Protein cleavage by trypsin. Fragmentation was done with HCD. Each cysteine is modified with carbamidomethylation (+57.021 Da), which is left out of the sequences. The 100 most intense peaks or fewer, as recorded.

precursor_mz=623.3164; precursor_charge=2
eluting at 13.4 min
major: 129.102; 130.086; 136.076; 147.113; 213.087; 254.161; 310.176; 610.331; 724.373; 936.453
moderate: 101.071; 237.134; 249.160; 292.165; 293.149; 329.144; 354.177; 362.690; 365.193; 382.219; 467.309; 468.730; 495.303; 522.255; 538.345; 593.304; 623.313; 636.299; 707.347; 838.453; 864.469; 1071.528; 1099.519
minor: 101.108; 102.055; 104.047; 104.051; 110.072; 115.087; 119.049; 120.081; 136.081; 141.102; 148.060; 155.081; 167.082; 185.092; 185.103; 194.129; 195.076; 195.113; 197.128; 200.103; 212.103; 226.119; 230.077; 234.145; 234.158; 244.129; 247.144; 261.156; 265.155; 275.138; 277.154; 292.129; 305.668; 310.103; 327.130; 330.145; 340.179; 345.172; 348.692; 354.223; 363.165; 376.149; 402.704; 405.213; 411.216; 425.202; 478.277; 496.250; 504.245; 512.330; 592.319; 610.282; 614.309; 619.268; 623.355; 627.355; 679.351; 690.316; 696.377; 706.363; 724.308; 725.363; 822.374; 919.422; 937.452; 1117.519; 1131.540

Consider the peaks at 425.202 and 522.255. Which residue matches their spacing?
The gap equals 97.053 and corresponds to proline (P), which has a residue mass of 97.053.

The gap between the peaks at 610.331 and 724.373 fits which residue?
The gap is 114.042, which matches asparagine (N), residue mass 114.043.

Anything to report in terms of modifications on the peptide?
No.

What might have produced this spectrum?
PRQIDNPDYK
Conf.: firm

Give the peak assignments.
Imm-Q 101.071, Imm-K 101.108, y1-18 129.102, y1-17 130.086, Imm-Y 136.076, y1 147.113, internal-PD-28 185.092, internal-NP 212.103, internal-PD 213.087, internal-DN 230.077, b2-17 237.134, b2 254.161, y2-18 292.165, y2-17 293.149, b5^2 305.668, y2 310.176, internal-DNP 327.130, b6-17^2 354.177, a3 354.223, b6^2 362.690, b3-17 365.193, internal-PDY 376.149, b3 382.219, b7-17^2 402.704, b7^2 411.216, y3 425.202, a4 467.309, b8^2 468.730, b4-17 478.277, b4 495.303, y4-18 504.245, y4 522.255, b5-18 592.319, b5-17 593.304, b5 610.331, precursor-18^2 614.309, y5-17 619.268, precursor^2 623.313, y5 636.299, a6 696.377, b6-18 706.363, b6-17 707.347, b6 724.373, b8-17 919.422, b8 936.453, b8+i 937.452, a9 1071.528, b9 1099.519, y9-17 1131.540

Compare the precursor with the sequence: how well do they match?
Compared with the calculated m/z (623.3148), the error amounts to +2.6 ppm.

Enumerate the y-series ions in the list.
y1, y2, y3, y4 and y5.

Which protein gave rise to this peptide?
Calreticulin (Calr, P14211), residues 277 to 286.